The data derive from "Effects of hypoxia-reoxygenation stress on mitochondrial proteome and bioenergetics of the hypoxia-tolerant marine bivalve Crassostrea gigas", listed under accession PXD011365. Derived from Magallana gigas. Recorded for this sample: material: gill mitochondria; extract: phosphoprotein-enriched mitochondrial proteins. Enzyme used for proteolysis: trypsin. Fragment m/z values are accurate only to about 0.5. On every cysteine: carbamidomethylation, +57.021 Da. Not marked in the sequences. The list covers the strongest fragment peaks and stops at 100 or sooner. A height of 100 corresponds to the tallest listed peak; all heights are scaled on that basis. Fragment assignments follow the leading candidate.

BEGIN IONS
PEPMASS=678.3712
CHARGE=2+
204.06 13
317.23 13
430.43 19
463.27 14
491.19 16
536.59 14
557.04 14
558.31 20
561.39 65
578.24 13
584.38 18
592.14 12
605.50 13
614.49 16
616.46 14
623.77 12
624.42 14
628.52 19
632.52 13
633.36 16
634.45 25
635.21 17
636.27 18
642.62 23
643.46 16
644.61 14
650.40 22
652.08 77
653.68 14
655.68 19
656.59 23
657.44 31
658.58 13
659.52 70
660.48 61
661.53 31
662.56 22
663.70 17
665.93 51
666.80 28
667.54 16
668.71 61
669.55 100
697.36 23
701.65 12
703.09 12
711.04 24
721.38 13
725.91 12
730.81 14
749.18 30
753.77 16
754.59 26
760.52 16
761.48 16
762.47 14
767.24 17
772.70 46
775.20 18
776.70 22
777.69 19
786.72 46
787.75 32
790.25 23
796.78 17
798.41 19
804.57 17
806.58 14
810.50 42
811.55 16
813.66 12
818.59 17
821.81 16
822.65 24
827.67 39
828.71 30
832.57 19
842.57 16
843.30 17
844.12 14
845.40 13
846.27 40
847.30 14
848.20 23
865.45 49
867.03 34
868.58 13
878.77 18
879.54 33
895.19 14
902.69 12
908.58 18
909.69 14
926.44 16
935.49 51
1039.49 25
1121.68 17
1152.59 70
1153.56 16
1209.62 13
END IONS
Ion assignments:
y2+	204.06
y3+	317.23
y4+	430.43
y5+	558.31
y6+	659.52
y8+	935.49
y9+	1121.68
y9++	561.39
b4+	584.38
b5+	697.36
b6+	798.41
b7+	926.44
b8+	1039.49
b9+	1152.59
b10+	1209.62
p-H2O++	669.55
b9+ isotope	1153.56
Suggested sequence: AYWYLTQIIGK (99%)
Theoretical neutral mass: 1354.7285 Da
Explained intensity: 24%
Measured neutral mass: 1354.728 Da